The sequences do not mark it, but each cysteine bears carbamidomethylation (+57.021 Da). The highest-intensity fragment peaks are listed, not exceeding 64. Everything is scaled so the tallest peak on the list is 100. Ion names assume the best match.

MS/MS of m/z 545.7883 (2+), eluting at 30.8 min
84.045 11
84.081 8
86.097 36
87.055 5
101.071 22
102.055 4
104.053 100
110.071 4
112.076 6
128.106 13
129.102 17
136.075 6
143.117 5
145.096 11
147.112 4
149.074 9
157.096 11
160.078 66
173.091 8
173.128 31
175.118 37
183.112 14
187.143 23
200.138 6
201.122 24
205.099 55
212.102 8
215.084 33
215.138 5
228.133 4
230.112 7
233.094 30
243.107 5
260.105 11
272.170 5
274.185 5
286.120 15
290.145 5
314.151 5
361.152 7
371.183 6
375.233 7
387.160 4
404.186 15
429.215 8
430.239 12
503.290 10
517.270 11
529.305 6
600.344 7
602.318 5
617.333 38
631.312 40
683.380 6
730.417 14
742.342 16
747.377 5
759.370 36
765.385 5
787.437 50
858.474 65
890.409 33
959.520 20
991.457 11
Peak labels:
| m/z | ion |
|---|---|
| 84.045 | imm(Q-NH3) |
| 86.097 | imm(L/I) |
| 87.055 | imm(N) |
| 101.071 | imm(Q) |
| 104.053 | imm(M) |
| 145.096 | internal TA-CO |
| 173.091 | internal TA |
| 175.118 | y1 |
| 200.138 | internal LN-CO |
| 205.099 | a2 |
| 212.102 | internal QT-H2O |
| 215.084 | b2-H2O |
| 228.133 | internal LN |
| 230.112 | internal QT |
| 233.094 | b2 |
| 243.107 | internal NQ |
| 274.185 | y2 |
| 286.120 | b3-H2O |
| 361.152 | b4 |
| 375.233 | y3 |
| 503.290 | y4 |
| 617.333 | y5 |
| 730.417 | y6 |
| 787.437 | y7 |
| 858.474 | y8 |
| 959.520 | y9 |
Proposed sequence: MTAGLNQTVR, high
Calculated mass: 1089.5601 Da
Error: +1.8 ppm
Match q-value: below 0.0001
Protein: Kinectin 1 (KTN1, A0A671USX8)
Species: Sparus aurata
Order not fixed by the main ion series: none
Looks chimeric with: VTMQNLNDR, 2+, precursor 545.77. Ions: b2 201.122, y2 290.145, y3 404.186, y4 517.270, y5 631.312, y6 759.370, y7 890.409, y8 991.457

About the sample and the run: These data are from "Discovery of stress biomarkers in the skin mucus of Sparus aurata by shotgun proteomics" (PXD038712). Organism of origin: Sparus aurata. Recorded for this sample: material: skin mucus; treatment: hypoxia. enzyme=trypsin. Acquisition instrument: Q Exactive.